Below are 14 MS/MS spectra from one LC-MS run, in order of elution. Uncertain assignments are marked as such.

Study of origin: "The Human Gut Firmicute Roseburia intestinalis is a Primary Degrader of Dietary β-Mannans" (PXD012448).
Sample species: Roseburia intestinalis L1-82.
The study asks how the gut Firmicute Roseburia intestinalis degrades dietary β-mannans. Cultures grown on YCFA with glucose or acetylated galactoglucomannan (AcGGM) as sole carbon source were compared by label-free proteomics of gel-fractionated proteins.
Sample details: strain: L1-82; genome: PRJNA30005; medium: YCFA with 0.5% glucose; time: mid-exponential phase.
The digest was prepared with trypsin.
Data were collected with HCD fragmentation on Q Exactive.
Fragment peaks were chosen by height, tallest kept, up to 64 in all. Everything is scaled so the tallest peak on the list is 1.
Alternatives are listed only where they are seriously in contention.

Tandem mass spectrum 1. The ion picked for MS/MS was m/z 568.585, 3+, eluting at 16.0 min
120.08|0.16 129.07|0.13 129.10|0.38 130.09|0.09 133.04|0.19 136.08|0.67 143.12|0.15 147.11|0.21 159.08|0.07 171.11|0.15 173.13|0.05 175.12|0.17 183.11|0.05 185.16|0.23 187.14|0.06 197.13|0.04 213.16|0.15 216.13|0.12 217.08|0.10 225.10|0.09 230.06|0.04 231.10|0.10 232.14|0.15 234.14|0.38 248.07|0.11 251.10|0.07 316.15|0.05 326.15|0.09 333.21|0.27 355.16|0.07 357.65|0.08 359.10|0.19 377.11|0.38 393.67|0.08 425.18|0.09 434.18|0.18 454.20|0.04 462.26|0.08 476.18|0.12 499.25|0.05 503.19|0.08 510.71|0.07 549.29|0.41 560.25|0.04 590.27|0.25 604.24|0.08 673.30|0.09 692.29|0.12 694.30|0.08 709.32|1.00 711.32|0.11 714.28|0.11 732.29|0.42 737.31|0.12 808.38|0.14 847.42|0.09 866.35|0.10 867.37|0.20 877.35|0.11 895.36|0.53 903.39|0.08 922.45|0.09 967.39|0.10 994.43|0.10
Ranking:
  GATSHYDYVC(+57.02)SEVSK isolated at M+1, 0.99
Fragment assignments: 129.07 b2 | 129.10 y1-H2O | 130.09 y1-NH3 | 133.04 imm C(cam) | 136.08 imm Y | 147.11 y1 | 216.13 y2-H2O | 217.08 internal-SE | 225.10 internal-SH | 230.06 internal-C(+57.02)S-H2O | 234.14 y2 | 248.07 internal-C(+57.02)S | 316.15 internal-SEV | 326.15 internal-TSH | 333.21 y3 | 355.16 y6^2+ | 357.65 b7-H2O^2+ | 359.10 internal-C(+57.02)SE-H2O | 377.11 internal-C(+57.02)SE | 454.20 b5 | 462.26 y4 | 476.18 internal-VC(+57.02)SE | 503.19 internal-SHYD | 549.29 y5 | 692.29 y6-NH3 | 709.32 y6 | 714.28 b7-H2O | 732.29 b7 | 808.38 y7 | 867.37 a8 | 877.35 b8-H2O | 895.36 b8 | 994.43 b9

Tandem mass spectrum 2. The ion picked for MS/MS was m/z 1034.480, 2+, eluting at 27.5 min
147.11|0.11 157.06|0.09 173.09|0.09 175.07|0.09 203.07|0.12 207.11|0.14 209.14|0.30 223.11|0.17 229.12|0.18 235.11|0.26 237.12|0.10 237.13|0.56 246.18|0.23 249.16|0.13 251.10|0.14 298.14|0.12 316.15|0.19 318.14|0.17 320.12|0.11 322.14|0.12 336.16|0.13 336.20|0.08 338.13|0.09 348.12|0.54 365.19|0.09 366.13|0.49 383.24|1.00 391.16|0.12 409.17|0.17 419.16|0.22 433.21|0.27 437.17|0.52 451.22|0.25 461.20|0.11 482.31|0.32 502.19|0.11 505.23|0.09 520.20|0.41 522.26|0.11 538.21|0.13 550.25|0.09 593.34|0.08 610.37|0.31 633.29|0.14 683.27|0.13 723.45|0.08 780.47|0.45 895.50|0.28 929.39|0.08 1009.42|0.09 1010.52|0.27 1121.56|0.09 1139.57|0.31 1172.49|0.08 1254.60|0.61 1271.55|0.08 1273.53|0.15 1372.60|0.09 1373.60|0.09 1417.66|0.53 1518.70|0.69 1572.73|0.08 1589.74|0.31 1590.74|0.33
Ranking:
  IN(+0.98)SYATYDEDDGIQVHVK, 0.98
Fragment assignments: 147.11 y1 | 173.09 internal-AT | 175.07 internal-N(+0.98)S-CO | 203.07 internal-N(+0.98)S | 207.11 internal-YA-CO | 209.14 internal-VH-CO | 223.11 internal-SY-CO | 229.12 b2 | 235.11 internal-YA | 237.13 internal-VH | 246.18 y2 | 251.10 internal-SY | 298.14 b3-H2O | 316.15 b3 | 318.14 internal-YAT-H2O | 322.14 internal-SYA | 336.16 internal-YAT | 336.20 internal-VHV | 348.12 internal-N(+0.98)SY-H2O | 365.19 internal-QVH | 366.13 internal-N(+0.98)SY | 383.24 y3 | 437.17 internal-N(+0.98)SYA | 461.20 b4-H2O | 482.31 y4 | 522.26 a5 | 550.25 b5 | 593.34 y5-NH3 | 610.37 y5 | 633.29 b6-H2O | 723.45 y6 | 780.47 y7 | 895.50 y8 | 929.39 b8 | 1010.52 y9 | 1121.56 y10-H2O | 1139.57 y10 | 1254.60 y11 | 1417.66 y12 | 1518.70 y13 | 1589.74 y14 | 1590.74 y14 M+1

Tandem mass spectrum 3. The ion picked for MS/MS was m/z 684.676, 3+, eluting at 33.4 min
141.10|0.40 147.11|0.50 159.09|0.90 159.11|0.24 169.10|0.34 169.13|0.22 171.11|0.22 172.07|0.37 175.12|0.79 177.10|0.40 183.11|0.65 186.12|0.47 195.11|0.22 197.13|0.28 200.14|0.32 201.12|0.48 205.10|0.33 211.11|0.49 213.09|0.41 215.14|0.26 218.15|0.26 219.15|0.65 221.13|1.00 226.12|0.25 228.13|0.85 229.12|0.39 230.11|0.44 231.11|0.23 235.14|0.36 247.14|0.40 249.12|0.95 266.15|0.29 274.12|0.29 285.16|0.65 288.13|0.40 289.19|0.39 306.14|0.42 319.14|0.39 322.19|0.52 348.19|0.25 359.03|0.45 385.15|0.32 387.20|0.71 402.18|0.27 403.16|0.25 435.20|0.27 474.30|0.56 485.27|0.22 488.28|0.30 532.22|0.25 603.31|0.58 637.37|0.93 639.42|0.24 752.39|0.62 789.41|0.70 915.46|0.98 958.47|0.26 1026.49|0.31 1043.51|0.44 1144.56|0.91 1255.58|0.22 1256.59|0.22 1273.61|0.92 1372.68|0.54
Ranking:
  INGFTFVETQYDYK(+57.02)AAK, 0.90
Fragment assignments: 147.11 y1 | 200.14 a2 | 201.12 y2-NH3 | 211.11 b2-NH3 | 218.15 y2 | 228.13 b2 | 285.16 b3 | 288.13 internal-GFT-H2O | 289.19 y3 | 306.14 internal-GFT | 319.14 internal-NGF | 348.19 internal-TFV | 474.30 y4 | 637.37 y5 | 752.39 y6 | 915.46 y7 | 1026.49 y8-NH3 | 1043.51 y8 | 1144.56 y9 | 1256.59 y10-NH3 | 1273.61 y10 | 1372.68 y11

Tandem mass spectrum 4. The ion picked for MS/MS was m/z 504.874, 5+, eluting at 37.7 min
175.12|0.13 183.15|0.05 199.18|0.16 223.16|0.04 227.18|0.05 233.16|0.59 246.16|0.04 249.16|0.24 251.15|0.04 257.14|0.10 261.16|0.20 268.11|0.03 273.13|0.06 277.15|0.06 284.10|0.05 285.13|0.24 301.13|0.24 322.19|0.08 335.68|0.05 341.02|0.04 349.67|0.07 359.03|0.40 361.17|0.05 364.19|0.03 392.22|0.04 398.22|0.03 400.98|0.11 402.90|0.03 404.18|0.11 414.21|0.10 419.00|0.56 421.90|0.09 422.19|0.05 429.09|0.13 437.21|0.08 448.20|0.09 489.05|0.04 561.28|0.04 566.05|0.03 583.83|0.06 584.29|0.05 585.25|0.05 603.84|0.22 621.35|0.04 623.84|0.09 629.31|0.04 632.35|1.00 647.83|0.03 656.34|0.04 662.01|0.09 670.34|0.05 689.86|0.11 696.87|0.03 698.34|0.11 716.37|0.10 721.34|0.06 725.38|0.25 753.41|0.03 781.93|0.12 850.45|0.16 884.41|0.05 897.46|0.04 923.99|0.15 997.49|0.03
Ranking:
  FLLYHFHIADPIRFENK(+57.02)FR, 0.70
Fragment assignments: 175.12 y1 | 199.18 internal-LL-CO | 223.16 internal-HI-CO | 227.18 internal-LL | 233.16 a2 | 249.16 internal-LY-CO | 251.15 internal-HI | 257.14 internal-HF-CO | 261.16 b2 | 273.13 internal-YH-CO | 277.15 internal-LY | 285.13 internal-HF | 301.13 internal-YH | 322.19 y2 | 398.22 internal-FHI | 414.21 internal-LYH | 421.90 y9^3+ | 422.19 internal-HFH | 437.21 internal-HIAD | 448.20 internal-YHF | 561.28 internal-LYHF | 583.83 y8^2+ | 621.35 y4 | 623.84 y9-NH3^2+ | 632.35 y9^2+ | 662.01 y15^3+ | 689.86 y10^2+ | 716.37 y16^3+ | 725.38 y11^2+ | 781.93 y12^2+ | 850.45 y13^2+ | 897.46 y6 | 923.99 y14^2+

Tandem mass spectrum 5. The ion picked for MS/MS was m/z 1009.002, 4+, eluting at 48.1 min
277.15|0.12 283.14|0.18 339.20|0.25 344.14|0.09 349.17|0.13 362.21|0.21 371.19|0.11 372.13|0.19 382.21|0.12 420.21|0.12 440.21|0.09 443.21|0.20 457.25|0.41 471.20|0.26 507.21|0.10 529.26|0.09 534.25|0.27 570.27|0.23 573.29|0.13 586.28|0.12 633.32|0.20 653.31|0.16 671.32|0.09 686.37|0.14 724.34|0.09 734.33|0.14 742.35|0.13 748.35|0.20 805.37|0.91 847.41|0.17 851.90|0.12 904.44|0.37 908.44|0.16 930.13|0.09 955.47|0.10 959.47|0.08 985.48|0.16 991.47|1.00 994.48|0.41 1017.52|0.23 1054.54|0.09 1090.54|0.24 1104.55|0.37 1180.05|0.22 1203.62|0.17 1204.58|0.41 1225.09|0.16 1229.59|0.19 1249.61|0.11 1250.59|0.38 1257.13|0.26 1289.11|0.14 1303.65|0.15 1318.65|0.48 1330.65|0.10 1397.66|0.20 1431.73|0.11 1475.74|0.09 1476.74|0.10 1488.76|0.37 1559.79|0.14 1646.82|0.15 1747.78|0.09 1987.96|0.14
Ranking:
  DKLTDLKEQLEDC(+57.02)NITAPC(+57.02)GGVVTAVNVSVGDVNADSK isolated at M+1, 0.99
Fragment assignments: 339.20 b3-H2O | 349.17 y3 | 371.19 internal-EQL | 372.13 internal-PC(+57.02)GG | 420.21 y4 | 471.20 internal-PC(+57.02)GGV | 534.25 y5 | 570.27 internal-PC(+57.02)GGVV | 573.29 b5 | 633.32 y6 | 686.37 b6 | 748.35 y7 | 805.37 y8 | 851.90 b14^2+ | 904.44 y9 | 908.44 b15^2+ | 985.48 b17-H2O^2+ | 991.47 y10 | 994.48 b17^2+ | 1054.54 b9-NH3 | 1090.54 y11 | 1180.05 b21^2+ | 1204.58 y12 | 1229.59 b22^2+ | 1303.65 y13 | 1475.74 y15 | 1476.74 y15 M+1 | 1987.96 b17

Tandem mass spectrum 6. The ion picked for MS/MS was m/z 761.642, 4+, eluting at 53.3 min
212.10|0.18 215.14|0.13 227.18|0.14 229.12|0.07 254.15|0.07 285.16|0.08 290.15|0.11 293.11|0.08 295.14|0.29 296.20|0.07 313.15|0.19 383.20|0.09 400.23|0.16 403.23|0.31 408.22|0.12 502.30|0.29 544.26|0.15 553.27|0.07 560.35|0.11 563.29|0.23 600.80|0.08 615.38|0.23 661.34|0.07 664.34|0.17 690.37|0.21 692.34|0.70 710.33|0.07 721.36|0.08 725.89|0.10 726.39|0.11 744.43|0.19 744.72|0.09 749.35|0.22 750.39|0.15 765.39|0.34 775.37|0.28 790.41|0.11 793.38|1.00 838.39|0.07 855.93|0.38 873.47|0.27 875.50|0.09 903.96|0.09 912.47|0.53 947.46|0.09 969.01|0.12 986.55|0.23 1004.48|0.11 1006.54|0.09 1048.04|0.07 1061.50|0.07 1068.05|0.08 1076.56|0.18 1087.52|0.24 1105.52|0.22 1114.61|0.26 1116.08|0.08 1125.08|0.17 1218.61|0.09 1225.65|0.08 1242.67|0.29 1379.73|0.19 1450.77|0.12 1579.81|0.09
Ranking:
  SRGVYETPGGTILMEAHQQLEELVLDR isolated at M+2, 0.99
Fragment assignments: 212.10 internal-PGG | 215.14 internal-TI | 227.18 internal-IL | 229.12 internal-LD | 290.15 y2 | 293.11 internal-YE | 313.15 internal-TPGG | 400.23 b4 | 403.23 y3 | 502.30 y4 | 544.26 b11-H2O^2+ | 553.27 b11^2+ | 563.29 b5 | 600.80 b12-H2O^2+ | 615.38 y5 | 664.34 a6 | 690.37 y11^2+ | 692.34 b6 | 725.89 y12^2+ | 726.39 y12^2+ M+1 | 744.43 y6 | 750.39 y20^3+ | 765.39 a7 | 775.37 b7-H2O | 790.41 y13^2+ | 793.38 b7 | 855.93 y14^2+ | 873.47 y7 | 903.96 y15-NH3^2+ | 912.47 y15^2+ | 947.46 b9 | 969.01 y16^2+ | 986.55 y8 | 1004.48 b10 | 1048.04 y18^2+ | 1076.56 y19^2+ | 1087.52 b11-H2O | 1105.52 b11 | 1114.61 y9 | 1116.08 y20-H2O^2+ | 1125.08 y20^2+ | 1218.61 b12 | 1225.65 y10-NH3 | 1242.67 y10 | 1379.73 y11 | 1450.77 y12 | 1579.81 y13

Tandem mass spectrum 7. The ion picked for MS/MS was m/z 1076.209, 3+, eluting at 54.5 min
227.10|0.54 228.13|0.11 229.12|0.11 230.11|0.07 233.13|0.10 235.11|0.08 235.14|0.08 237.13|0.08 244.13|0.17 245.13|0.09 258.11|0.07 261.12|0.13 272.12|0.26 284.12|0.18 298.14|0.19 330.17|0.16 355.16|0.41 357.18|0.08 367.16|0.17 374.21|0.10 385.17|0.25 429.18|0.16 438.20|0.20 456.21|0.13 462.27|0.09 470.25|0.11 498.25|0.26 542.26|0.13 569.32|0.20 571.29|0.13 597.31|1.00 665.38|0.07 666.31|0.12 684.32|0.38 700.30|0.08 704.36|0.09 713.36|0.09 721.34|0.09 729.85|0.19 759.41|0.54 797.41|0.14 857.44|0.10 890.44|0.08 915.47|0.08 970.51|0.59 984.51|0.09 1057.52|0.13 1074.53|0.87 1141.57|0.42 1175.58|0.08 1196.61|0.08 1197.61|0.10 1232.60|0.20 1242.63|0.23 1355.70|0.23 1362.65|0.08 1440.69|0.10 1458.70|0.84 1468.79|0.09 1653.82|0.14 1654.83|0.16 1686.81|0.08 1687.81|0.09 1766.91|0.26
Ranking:
  GGFVHVPYLPEQTLDLPEGTPSMPAEMIAK isolated at M+2, 0.99
Fragment assignments: 227.10 internal-PE | 229.12 internal-LD | 230.11 internal-QT | 233.13 internal-PY-CO | 237.13 internal-VH | 258.11 internal-EQ | 261.12 internal-PY | 284.12 internal-PEG | 298.14 internal-PAE | 330.17 internal-TLD | 355.16 internal-PEQ | 374.21 internal-PYL | 385.17 internal-PEGT | 429.18 internal-MPAE | 456.21 internal-PEQT | 462.27 y4 | 470.25 a5 | 498.25 b5 | 542.26 internal-PAEMI | 597.31 b6 | 684.32 internal-PEQTLD | 704.36 b13-H2O^2+ | 713.36 b13^2+ | 721.34 y14-NH3^2+ | 729.85 y14^2+ | 759.41 y7 | 890.44 y8 | 970.51 b9 | 1074.53 y10 | 1175.58 y11 | 1196.61 b11 | 1197.61 b11 M+1 | 1232.60 y12 | 1440.69 y14-H2O | 1458.70 y14 | 1653.82 b15 | 1654.83 b15 M+1 | 1686.81 y16 | 1687.81 y16 M+1 | 1766.91 b16

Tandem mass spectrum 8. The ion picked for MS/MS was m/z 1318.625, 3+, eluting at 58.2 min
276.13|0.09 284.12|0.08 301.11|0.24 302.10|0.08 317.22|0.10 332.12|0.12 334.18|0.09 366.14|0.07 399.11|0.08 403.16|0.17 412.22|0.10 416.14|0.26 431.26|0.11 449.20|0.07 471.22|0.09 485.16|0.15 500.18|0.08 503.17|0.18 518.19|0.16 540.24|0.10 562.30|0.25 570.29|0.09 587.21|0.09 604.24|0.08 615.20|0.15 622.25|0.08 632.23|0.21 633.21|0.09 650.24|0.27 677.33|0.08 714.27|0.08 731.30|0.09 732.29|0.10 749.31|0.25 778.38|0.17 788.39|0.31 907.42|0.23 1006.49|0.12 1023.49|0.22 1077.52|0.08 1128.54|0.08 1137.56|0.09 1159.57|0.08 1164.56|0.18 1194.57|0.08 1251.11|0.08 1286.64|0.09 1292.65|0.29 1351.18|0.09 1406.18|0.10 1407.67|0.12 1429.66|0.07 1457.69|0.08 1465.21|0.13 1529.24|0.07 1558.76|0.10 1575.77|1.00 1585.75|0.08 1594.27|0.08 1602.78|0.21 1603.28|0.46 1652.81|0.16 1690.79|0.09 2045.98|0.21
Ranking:
  NDADSFVFQTQQALDQVGANLDPADKSAVETDMNAVK isolated at M+1, 0.95
Fragment assignments: 276.13 internal-FQ | 284.12 internal-DPA | 301.11 b3 | 302.10 internal-DAD | 317.22 y3 | 334.18 internal-SFV | 399.11 b4-NH3 | 412.22 internal-PADK | 416.14 b4 | 431.26 y4 | 449.20 internal-DSFV | 485.16 b5-H2O | 503.17 b5 | 562.30 y5 | 570.29 internal-PADKSA | 622.25 a6 | 632.23 b6-H2O | 633.21 b6-NH3 | 650.24 b6 | 677.33 y6 | 731.30 b7-H2O | 732.29 b7-NH3 | 749.31 b7 | 778.38 y7 | 788.39 y15^2+ | 907.42 y8 | 1006.49 y9 | 1023.49 y20^2+ | 1077.52 y10 | 1128.54 y22-NH3^2+ | 1164.56 y11 | 1194.57 y23^2+ | 1251.11 y24^2+ | 1286.64 y25^2+ | 1292.65 y12 | 1406.18 y27-NH3^2+ | 1407.67 y13 | 1429.66 b27-H2O^2+ | 1465.21 y28^2+ | 1529.24 y29^2+ | 1575.77 y15 | 1594.27 y30-NH3^2+ | 1602.78 y30^2+ | 1603.28 y30^2+ M+1 | 1690.79 y16 | 2045.98 y20

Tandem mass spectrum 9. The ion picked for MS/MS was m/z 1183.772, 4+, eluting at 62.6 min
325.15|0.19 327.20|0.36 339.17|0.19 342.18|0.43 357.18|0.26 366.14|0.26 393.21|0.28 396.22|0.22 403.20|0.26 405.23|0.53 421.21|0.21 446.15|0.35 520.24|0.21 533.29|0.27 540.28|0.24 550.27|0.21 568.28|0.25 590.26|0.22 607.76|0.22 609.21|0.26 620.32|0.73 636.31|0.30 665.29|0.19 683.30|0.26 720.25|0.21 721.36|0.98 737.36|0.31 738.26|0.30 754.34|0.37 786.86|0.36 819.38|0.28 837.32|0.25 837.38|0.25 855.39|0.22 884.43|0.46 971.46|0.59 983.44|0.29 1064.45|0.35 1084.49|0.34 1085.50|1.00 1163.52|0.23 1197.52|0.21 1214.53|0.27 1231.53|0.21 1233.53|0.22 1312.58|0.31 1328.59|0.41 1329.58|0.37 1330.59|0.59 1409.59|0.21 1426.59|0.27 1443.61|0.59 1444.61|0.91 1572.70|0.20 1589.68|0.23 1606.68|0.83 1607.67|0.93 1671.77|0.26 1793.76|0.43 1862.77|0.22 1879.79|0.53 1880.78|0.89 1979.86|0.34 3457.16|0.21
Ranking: none found

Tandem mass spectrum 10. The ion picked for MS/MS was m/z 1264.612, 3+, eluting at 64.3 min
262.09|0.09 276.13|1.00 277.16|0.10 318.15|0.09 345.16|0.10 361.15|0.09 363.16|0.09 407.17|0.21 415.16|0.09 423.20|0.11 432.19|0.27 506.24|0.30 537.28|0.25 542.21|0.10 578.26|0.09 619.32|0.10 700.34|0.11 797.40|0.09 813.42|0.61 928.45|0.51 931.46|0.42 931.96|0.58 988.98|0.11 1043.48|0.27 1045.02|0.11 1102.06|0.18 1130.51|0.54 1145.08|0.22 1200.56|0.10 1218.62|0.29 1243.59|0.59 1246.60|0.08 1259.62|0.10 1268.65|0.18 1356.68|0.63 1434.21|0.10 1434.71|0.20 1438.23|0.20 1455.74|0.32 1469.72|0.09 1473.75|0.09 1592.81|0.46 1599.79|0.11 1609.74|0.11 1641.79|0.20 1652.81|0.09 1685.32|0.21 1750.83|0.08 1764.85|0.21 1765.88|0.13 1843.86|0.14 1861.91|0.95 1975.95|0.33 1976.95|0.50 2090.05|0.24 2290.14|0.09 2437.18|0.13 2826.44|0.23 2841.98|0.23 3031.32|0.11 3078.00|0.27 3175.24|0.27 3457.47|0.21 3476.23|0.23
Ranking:
  GFAFSSGQ(+0.98)AANM(+15.99)AVFSLLNPGDHVILSDDIYGGTFR, 0.60
  GFAFSSGQAANM(+15.99)AVFSLLN(+0.98)PGDHVILSDDIYGGTFR, 0.15
  GFAFSSGQAAN(+0.98)M(+15.99)AVFSLLNPGDHVILSDDIYGGTFR, 0.10
The peaks do not settle the modification site.
Fragment assignments, assuming the first: 262.09 internal-NM(+15.99) | 276.13 b3 | 277.16 internal-IY | 318.15 internal-M(+15.99)AV | 363.16 internal-GGTF | 407.17 internal-PGDH | 423.20 b4 | 432.19 internal-NM(+15.99)AV | 506.24 internal-PGDHV | 537.28 y5 | 619.32 internal-PGDHVI | 700.34 y6 | 813.42 y7 | 928.45 y8 | 931.46 y17^2+ | 931.96 y17^2+ M+1 | 1043.48 y9 | 1045.02 y19^2+ | 1130.51 y10 | 1145.08 y21^2+ | 1218.62 y22^2+ | 1243.59 y11 | 1356.68 y12 | 1434.21 y26^2+ | 1434.71 y26^2+ M+1 | 1455.74 y13 | 1469.72 y27^2+ | 1592.81 y14 | 1641.79 y31^2+ | 1764.85 y16 | 1861.91 y17 | 1975.95 y18 | 1976.95 y18 M+1

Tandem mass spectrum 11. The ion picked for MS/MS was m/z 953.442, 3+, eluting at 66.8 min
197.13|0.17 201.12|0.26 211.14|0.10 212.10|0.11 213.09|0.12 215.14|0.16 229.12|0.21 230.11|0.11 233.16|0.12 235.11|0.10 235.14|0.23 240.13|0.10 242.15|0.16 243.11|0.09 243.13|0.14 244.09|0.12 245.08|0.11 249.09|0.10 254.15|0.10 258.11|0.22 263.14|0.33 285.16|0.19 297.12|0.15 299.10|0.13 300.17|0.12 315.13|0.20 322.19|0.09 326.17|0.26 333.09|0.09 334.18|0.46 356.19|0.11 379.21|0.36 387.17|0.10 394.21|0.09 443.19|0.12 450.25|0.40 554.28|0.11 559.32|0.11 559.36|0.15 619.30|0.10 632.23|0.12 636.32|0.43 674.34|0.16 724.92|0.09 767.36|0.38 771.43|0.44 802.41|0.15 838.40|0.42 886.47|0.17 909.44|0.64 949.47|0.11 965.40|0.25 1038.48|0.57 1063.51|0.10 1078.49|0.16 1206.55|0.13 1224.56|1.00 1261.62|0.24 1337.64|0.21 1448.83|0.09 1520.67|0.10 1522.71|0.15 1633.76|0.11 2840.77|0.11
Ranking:
  VYALC(+57.02)GDGEIQEGQIWEAAMWAGFR isolated at M+1, 0.99
Fragment assignments: 215.14 internal-EI-CO | 230.11 internal-QE-CO | 235.11 internal-YA | 235.14 a2 | 242.15 internal-IQ | 243.13 internal-EI | 258.11 internal-QE | 263.14 b2 | 297.12 internal-QEG-H2O | 300.17 internal-IW | 315.13 internal-QEG | 322.19 y2 | 333.09 internal-C(+57.02)GD | 334.18 b3 | 379.21 y3 | 387.17 internal-WEA | 443.19 internal-QEGQ | 450.25 y4 | 619.30 y5-NH3 | 636.32 y5 | 767.36 y6 | 838.40 y7 | 909.44 y8 | 965.40 b9 | 1038.48 y9 | 1078.49 b10 | 1206.55 b11 | 1224.56 y10 | 1337.64 y11 | 1520.67 b14 | 1522.71 y13 | 1633.76 b15

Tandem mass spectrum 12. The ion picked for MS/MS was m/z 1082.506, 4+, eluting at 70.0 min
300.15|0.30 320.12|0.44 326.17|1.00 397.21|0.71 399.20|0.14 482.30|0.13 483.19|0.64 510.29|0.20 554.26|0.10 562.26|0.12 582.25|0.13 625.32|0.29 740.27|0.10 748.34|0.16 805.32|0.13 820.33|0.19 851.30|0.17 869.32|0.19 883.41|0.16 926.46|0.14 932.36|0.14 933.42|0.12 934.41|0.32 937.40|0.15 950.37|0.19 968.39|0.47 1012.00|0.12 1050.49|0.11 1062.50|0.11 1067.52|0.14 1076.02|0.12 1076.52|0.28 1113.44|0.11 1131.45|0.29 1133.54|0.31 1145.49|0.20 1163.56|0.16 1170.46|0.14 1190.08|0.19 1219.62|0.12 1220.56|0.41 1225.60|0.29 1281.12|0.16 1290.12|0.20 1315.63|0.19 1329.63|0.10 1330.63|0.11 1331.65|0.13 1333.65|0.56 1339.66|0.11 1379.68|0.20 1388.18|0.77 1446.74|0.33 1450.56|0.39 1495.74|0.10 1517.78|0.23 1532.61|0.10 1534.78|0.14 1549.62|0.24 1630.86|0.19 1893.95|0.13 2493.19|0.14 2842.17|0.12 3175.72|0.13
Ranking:
  YSDGTTDEVYGFDVPVEALDEEFDLAILGTKGEWYDHK isolated at M+3, 0.99
Fragment assignments: 300.15 internal-VEA | 320.12 internal-GFD | 326.17 internal-PVE | 397.21 internal-PVEA | 399.20 y3 | 483.19 internal-YGFD | 510.29 internal-PVEAL | 562.26 y4 | 625.32 internal-PVEALD | 740.27 b7 | 748.34 y5 | 851.30 b8-H2O | 869.32 b8 | 934.41 y7 | 950.37 b9-H2O | 968.39 b9 | 1062.50 y8 | 1067.52 y18-NH3^2+ | 1076.02 y18^2+ | 1076.52 y18^2+ M+1 | 1113.44 b10-H2O | 1131.45 b10 | 1133.54 y19^2+ | 1163.56 y9 | 1170.46 b11-H2O | 1190.08 y20^2+ | 1220.56 y10 | 1225.60 y21^2+ | 1281.12 y22-H2O^2+ | 1290.12 y22^2+ | 1315.63 y11-H2O | 1330.63 y23-H2O^2+ | 1333.65 y11 | 1339.66 y23^2+ | 1379.68 y24-NH3^2+ | 1388.18 y24^2+ | 1446.74 y12 | 1450.56 b13 | 1517.78 y13 | 1549.62 b14 | 1630.86 y14

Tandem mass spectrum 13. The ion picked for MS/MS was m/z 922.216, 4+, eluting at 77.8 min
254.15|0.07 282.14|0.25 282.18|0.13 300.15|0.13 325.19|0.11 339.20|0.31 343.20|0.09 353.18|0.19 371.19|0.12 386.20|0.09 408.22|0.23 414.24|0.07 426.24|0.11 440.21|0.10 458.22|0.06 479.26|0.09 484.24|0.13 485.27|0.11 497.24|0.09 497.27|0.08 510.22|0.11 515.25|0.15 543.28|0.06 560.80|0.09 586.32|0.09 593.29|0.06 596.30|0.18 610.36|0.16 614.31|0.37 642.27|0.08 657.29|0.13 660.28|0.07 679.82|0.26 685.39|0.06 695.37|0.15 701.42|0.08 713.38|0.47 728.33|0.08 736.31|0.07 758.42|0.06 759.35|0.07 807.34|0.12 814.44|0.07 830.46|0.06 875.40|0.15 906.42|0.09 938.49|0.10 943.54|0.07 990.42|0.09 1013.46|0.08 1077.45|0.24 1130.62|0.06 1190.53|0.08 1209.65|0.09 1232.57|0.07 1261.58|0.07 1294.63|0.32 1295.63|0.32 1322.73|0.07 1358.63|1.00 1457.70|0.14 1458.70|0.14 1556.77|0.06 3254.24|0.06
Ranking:
  EVAASGVVPQISAIFGSC(+57.02)GGGLAVVPALSDFAFM(+15.99)ESK isolated at M+1, 0.99
Fragment assignments: 282.14 b3-H2O | 282.18 internal-PAL | 300.15 b3 | 325.19 internal-VPQ | 339.20 internal-PQI | 343.20 a4 | 353.18 b4-H2O | 371.19 b4 | 426.24 internal-PQIS | 440.21 b5-H2O | 458.22 b5 | 484.24 internal-PALSD | 497.24 b6-H2O | 497.27 internal-PQISA | 510.22 y4 | 515.25 b6 | 586.32 a7 | 593.29 y5-CH4SO | 596.30 b7-H2O | 610.36 internal-PQISAI | 614.31 b7 | 657.29 y5 | 679.82 y12^2+ | 685.39 a8 | 695.37 b8-H2O | 713.38 b8 | 728.33 y6 | 875.40 y7 | 938.49 b10 | 990.42 y8 | 1013.46 y9-CH4SO | 1077.45 y9 | 1209.65 b13 | 1261.58 y11 | 1294.63 y12-CH4SO | 1295.63 y12-CH4SO M+1 | 1322.73 b14 | 1358.63 y12 | 1457.70 y13 | 1458.70 y13 M+1 | 1556.77 y14

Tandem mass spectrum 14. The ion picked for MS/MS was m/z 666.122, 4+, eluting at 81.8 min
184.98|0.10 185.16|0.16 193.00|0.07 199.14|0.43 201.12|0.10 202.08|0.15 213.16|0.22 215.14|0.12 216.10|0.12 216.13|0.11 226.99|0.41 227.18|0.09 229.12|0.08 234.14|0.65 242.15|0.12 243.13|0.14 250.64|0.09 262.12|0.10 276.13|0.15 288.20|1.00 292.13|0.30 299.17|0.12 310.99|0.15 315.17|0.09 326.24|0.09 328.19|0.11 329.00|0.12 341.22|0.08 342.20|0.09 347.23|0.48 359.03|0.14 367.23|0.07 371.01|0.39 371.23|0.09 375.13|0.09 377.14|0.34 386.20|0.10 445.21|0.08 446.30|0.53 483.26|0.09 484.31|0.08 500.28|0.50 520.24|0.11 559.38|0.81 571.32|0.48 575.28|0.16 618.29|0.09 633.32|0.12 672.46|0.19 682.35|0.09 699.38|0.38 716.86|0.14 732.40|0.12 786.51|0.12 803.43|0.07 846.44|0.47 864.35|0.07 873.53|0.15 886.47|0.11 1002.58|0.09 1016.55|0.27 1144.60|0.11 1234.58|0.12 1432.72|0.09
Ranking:
  VVFNDIC(+57.02)DVLKEILESNILVISK isolated at M+1, 0.99
Fragment assignments: 199.14 b2 | 215.14 y4-NH3^2+ | 216.13 y2-H2O | 234.14 y2 | 315.17 internal-SNI | 326.24 internal-ILV | 328.19 internal-DVL | 341.22 internal-NIL | 347.23 y3 | 371.23 internal-LKE | 375.13 internal-C(+57.02)DV | 377.14 internal-FND | 446.30 y4 | 484.31 internal-LKEI | 559.38 y5 | 575.28 b5 | 672.46 y6 | 716.86 b12^2+ | 786.51 y7 | 873.53 y8 | 1002.58 y9 | 1432.72 b12